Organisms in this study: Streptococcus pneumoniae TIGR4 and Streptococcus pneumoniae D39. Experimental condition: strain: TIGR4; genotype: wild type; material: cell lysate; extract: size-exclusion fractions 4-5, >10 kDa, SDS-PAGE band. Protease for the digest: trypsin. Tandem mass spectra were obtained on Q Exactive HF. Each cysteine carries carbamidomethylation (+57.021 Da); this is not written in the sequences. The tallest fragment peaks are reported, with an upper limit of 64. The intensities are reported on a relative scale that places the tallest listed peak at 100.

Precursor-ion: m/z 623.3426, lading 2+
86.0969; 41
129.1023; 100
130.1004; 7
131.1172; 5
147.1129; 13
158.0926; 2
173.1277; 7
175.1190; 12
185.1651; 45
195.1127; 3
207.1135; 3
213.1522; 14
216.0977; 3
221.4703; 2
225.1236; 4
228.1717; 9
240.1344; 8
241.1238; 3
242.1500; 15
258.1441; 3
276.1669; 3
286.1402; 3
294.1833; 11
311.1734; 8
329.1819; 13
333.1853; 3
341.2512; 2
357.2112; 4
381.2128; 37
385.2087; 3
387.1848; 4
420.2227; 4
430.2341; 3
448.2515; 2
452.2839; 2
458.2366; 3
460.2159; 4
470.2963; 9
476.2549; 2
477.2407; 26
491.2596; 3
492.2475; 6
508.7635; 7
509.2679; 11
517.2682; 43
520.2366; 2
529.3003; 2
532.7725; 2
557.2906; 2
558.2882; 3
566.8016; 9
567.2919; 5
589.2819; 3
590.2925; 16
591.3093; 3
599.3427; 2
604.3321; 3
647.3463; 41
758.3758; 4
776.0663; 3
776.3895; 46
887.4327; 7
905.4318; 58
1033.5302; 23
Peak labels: 175.1190: y1 +R, 276.1669: y2 +T, 333.1853: y3 +G, 420.2227: y4 +S, 477.2407: y5 +G, 647.3463: y7 +GI, 776.3895: y8 +E, 905.4318: y9 +E, 1033.5302: y10 +K, 517.2682: y10 2+, 566.8016: y11 2+ +V, 341.2512: b3 +IVK, 470.2963: b4 +E, 599.3427: b5 +E, 158.0926: y1-NH3, 460.2159: y5-NH3, 758.3758: y8-H2O, 887.4327: y9-H2O, 558.2882: y11-NH3 2+, 452.2839: b4-H2O, 448.2515: b9-H2O 2+, 185.1651: a2, 228.1717: internal-VK, 240.1344: internal-KE-H2O, 258.1441: internal-KE, 357.2112: internal-VKE, 387.1848: internal-KEE, 86.0969: Imm-L/I
Proposed sequence: IVKEEGIGSGTR (confident, 99%)
Chemical formula: C52H92N16O19
Precursor error: -1.5 ppm
Intensity explained: 56%
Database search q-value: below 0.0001
Species: Streptococcus pneumoniae
Measured neutral mass: 1244.671 Da
Stretches of unproven order: G6-I7